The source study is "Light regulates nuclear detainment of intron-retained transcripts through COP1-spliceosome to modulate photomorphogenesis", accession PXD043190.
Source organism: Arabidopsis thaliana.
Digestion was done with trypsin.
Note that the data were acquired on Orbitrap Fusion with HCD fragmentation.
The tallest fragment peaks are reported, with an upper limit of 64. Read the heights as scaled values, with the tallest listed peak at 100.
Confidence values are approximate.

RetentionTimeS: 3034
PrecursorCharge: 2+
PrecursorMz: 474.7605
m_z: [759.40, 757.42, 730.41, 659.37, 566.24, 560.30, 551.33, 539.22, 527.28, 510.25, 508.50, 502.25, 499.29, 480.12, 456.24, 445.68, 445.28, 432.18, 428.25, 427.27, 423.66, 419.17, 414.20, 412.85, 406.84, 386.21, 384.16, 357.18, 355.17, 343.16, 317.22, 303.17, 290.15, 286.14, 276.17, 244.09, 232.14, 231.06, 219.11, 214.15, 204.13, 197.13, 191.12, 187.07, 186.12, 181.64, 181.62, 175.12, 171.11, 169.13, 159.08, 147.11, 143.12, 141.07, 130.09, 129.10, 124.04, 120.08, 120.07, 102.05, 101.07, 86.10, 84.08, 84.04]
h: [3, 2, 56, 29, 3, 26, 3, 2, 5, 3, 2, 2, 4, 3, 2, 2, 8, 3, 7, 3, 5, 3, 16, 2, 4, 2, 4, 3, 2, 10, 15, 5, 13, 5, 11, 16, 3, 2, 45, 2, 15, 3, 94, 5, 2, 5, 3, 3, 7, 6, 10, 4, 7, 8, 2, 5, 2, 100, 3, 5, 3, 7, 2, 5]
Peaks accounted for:
| m/z | ion |
|---|---|
| 147.11 | y1 +K |
| 204.13 | y2 +G |
| 317.22 | y3 +I |
| 445.28 | y4 +Q |
| 560.30 | y5 +D |
| 659.37 | y6 +V |
| 730.41 | y7 +A |
| 219.11 | b2 +AF |
| 290.15 | b3 +A |
| 129.10 | y1-H2O |
| 130.09 | y1-NH3 |
| 186.12 | y2-H2O |
| 427.27 | y4-H2O |
| 428.25 | y4-NH3 |
| 191.12 | a2 |
| 143.12 | internal-AV-CO |
| 171.11 | internal-AV |
| 244.09 | internal-DQ |
| 286.14 | internal-AVD |
| 343.16 | internal-VDQ |
| 357.18 | internal-DQI |
| 414.20 | internal-AVDQ |
| 456.24 | internal-VDQI |
| 84.04 | immonium Q-NH3 |
| 84.08 | immonium K-NH3 |
| 86.10 | immonium L/I |
| 101.07 | immonium Q |
| 120.08 | immonium F |
Call: AFAVDQIGK
Confidence: confident, 99%
Precursor mass error: -1.2 ppm
Bond coverage: 7 of 8
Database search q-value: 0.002
Precursor neutral mass: 947.506 Da
Termini: one end was not made by the enzyme
Residues the ladder does not order: A1-F2